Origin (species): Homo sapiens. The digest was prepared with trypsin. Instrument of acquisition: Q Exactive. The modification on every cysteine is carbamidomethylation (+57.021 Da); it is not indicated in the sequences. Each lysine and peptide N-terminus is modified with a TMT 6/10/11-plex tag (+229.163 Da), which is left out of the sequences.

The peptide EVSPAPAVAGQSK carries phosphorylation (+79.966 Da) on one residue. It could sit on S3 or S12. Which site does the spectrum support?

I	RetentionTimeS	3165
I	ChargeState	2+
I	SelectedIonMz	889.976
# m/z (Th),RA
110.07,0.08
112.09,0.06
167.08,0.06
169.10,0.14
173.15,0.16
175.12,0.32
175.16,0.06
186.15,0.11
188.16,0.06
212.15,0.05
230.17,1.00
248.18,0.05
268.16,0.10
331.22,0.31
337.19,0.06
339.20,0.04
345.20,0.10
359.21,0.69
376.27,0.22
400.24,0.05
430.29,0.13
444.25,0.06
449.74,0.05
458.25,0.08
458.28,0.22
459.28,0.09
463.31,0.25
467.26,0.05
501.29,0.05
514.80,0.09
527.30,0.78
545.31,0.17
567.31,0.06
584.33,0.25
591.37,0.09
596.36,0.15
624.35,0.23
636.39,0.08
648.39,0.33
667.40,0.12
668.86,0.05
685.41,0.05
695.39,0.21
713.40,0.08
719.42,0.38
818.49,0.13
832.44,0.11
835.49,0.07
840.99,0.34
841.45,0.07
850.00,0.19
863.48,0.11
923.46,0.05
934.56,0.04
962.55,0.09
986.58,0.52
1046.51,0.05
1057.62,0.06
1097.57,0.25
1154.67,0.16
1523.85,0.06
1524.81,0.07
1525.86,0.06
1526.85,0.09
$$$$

EVS(+79.97)PAPAVAGQSK, with S3 as the site. With the modification on S3 there is a fit to y4 at 648.39, y5 at 719.42 and y8 at 986.58; with it on S12 there is not.

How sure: 0.99
Peaks accounted for: int. PA 169.10 | whole tag 230.17 | int. PAV 268.16 | a1 331.22 | int. PAPA 337.19 | int. APAV 339.20 | b1 359.21 | y1 376.27 | a2 430.29 | b2 458.28 | y2 463.31 | b3-H3PO4 527.30 | y3 591.37 | b4-H3PO4 624.35 | y4 648.39 | b5-H3PO4 695.39 | y5 719.42 | y6 818.49 | precursor-H3PO4²⁺ 840.99 | b7-H3PO4 863.48 | b8-H3PO4 962.55 | y8 986.58 | y9 1057.62 | y10 1154.67